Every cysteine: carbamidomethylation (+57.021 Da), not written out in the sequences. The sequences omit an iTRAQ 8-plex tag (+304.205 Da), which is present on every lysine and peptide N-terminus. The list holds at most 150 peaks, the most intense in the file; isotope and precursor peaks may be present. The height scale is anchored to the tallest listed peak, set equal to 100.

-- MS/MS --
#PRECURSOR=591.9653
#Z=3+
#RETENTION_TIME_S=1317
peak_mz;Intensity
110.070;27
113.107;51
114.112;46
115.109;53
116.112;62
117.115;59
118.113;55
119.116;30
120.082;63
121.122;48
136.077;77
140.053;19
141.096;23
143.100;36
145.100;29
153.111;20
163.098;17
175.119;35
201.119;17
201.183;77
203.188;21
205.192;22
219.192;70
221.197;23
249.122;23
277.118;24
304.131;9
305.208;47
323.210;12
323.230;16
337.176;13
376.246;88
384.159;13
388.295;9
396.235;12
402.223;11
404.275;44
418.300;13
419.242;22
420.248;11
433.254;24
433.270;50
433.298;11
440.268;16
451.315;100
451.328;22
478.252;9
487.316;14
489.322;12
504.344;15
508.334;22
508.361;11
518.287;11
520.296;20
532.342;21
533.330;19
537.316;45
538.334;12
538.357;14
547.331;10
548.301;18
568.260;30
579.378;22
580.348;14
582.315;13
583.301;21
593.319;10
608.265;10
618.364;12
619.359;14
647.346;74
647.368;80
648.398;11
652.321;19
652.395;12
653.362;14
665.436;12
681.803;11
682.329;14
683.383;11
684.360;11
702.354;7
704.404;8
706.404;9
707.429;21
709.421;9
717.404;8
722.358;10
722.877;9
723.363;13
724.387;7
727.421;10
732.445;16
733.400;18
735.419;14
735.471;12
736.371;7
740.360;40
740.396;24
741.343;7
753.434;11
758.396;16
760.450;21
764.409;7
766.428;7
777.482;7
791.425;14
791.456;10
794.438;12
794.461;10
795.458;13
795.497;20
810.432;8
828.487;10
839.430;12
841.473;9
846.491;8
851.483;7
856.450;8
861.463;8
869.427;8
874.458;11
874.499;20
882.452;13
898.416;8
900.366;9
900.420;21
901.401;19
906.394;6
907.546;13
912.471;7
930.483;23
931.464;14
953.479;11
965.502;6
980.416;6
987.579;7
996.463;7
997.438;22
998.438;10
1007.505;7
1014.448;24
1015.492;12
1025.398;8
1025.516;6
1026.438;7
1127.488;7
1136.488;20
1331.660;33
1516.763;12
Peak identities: 175.119: y1, 419.242: y3, 582.315: y4, 900.420: y7, 1014.448: y8, 376.246: b1, 433.270: b2, 532.342: b3, 647.368: b4, 760.450: b5, 874.499: b6, 402.223: y3-NH3, 722.358: y6-H2O, 723.363: y6-NH3, 997.438: y8-NH3, 504.344: a3, 136.077: imm. Y, 113.107: reporter ion, 114.112: reporter ion, 115.109: reporter ion, 116.112: reporter ion, 117.115: reporter ion, 118.113: reporter ion, 119.116: reporter ion, 121.122: reporter ion, 420.248: y3 M+1, 998.438: y8-NH3 M+1
Best hit: AGVDINCGTYMLR
Match probability: 99%
Formula: C68[13C]7H124N21[15N]O23S2
Calculated mass: 1772.8856 Da
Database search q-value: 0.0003

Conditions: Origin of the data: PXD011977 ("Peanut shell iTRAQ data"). The sample derives from Arachis hypogaea. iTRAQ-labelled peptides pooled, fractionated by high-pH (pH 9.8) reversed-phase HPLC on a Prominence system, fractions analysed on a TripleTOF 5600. The sample: run type: fraction series; material: shell; extract: high-pH reversed-phase peptide fraction; itraq channels: mixed treatment conditions. The peptides result from digestion with trypsin. Spectra were acquired on TripleTOF 5600.